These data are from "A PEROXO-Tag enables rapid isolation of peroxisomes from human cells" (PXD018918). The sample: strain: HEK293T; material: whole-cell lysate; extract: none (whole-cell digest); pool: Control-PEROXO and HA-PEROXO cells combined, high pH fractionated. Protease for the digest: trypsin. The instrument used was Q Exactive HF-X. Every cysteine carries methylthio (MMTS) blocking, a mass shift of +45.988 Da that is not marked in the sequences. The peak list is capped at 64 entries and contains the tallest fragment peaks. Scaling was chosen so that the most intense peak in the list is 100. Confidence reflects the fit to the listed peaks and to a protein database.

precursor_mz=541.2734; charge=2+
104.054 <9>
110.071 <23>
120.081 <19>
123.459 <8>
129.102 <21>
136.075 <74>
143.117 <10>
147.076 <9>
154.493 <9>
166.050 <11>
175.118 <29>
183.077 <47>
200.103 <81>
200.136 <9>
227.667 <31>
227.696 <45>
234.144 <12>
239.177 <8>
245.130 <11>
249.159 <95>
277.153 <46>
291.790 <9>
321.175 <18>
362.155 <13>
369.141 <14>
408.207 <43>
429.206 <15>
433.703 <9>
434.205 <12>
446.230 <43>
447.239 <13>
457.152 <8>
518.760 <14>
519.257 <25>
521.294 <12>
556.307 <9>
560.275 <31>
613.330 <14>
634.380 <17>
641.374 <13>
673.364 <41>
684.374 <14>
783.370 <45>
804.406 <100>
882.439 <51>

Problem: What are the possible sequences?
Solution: AQVCLISSSK, probability 99%

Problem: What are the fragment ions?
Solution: [(234.144, "y2 +SK"), (321.175, "y3 +S"), (408.207, "y4 +S"), (521.294, "y5 +I"), (634.380, "y6 +L"), (783.370, "y7 +C"), (882.439, "y8 +V"), (200.103, "b2 +AQ"), (129.102, "y1-H2O"), (183.077, "b2-NH3"), (362.155, "internal VCL")]

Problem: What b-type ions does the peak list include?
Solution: b2.